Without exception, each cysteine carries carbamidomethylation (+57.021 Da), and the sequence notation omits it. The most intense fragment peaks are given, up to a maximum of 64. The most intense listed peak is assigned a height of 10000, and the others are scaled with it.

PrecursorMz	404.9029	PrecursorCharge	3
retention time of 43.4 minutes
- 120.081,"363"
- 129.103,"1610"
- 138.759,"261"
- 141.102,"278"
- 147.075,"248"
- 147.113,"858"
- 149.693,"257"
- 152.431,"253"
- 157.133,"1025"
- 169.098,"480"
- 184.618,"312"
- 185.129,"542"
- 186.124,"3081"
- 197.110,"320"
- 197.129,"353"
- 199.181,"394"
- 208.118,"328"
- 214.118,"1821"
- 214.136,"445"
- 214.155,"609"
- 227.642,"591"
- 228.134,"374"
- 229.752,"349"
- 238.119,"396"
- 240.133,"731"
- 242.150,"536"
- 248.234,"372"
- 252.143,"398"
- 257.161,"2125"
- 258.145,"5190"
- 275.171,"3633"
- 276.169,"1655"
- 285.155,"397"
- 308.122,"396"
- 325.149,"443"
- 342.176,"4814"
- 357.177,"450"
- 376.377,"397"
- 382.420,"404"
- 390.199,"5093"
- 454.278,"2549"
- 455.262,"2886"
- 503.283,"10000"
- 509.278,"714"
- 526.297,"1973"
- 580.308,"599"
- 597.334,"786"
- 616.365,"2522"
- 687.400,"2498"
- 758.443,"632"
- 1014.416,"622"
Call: NVQIAAILDQK
Match probability: 0.99
Formula: C53H93N15O17 | Calculated monoisotopic mass: 1211.6874 Da | Error: -0.4 ppm | Matched intensity: 81% | Cleavages seen: 9 of 10 | Source protein: RUN and FYVE domain-containing protein 2 (RUFY2, Q8WXA3) | Organism: Homo sapiens | Stretches of unproven order: N1-V2
Fragment ions:
- 120.081,"363" ?
- 129.103,"1610" y1-H2O
- 138.759,"261" ?
- 141.102,"278" ?
- 147.075,"248" ?
- 147.113,"858" y1
- 149.693,"257" ?
- 152.431,"253" ?
- 157.133,"1025" int. IA-CO
- 169.098,"480" ?
- 184.618,"312" ?
- 185.129,"542" int. IA
- 186.124,"3081" a2
- 197.110,"320" ?
- 197.129,"353" ?
- 199.181,"394" ?
- 208.118,"328" ?
- 214.118,"1821" b2
- 214.136,"445" ?
- 214.155,"609" int. QI-CO
- 227.642,"591" ?
- 228.134,"374" int. VQ
- 229.752,"349" ?
- 238.119,"396" ?
- 240.133,"731" ?
- 242.150,"536" int. QI
- 248.234,"372" ?
- 252.143,"398" y4++
- 257.161,"2125" y2-H2O
- 258.145,"5190" y2-NH3
- 275.171,"3633" y2
- 276.169,"1655" ?
- 285.155,"397" ?
- 308.122,"396" ?
- 325.149,"443" b3-NH3
- 342.176,"4814" b3
- 357.177,"450" int. LDQ
- 376.377,"397" ?
- 382.420,"404" ?
- 390.199,"5093" y3
- 454.278,"2549" ?
- 455.262,"2886" b4
- 503.283,"10000" y4
- 509.278,"714" b5-NH3
- 526.297,"1973" b5
- 580.308,"599" b6-NH3
- 597.334,"786" b6
- 616.365,"2522" y5
- 687.400,"2498" y6
- 758.443,"632" y7
- 1014.416,"622" ?

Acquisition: The sample material stems from Homo sapiens. Digest: trypsin. Note that fragmentation was by HCD.